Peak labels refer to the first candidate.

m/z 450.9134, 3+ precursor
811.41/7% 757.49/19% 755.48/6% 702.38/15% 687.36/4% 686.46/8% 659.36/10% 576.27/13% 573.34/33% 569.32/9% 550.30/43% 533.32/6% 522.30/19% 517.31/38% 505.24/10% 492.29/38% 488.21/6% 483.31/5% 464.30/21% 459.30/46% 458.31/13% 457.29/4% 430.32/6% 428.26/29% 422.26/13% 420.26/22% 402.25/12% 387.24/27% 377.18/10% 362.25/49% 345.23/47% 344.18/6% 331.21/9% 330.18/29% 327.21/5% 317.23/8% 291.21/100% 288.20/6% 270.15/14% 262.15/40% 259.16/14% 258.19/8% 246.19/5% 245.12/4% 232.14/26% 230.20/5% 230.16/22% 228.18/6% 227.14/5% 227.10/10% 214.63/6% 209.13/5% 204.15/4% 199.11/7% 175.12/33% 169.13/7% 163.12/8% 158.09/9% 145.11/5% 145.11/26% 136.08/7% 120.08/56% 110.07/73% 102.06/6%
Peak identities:
- 102.06: immonium E
- 110.07: immonium H
- 120.08: immonium F
- 136.08: immonium Y
- 145.11: intact tag
- 230.20: a1
- 258.19: b1
- 259.16: y3^2
- 291.21: y1
- 344.18: b4^2
- 387.24: b2
- 402.25: y2-H2O
- 420.26: y2
- 517.31: y3
- 522.30: a3
- 550.30: b3
- 659.36: a4
- 687.36: b4
Best candidate: (+144.10)-LEYHFPEK(+144.10)
Posterior probability: 99%
Mods: an iTRAQ 4-plex tag on the N-terminus and an iTRAQ 4-plex tag on K8 | Precursor error: -2.9 ppm | Intensity explained: 41% | Stretches of unproven order: none

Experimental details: Sampled organism(s): Mus musculus. Conditions of this sample: material: sperm; itraq mix: Cmtm4 knockout and wild type. Protein cleavage by trypsin. The data come from Q Exactive.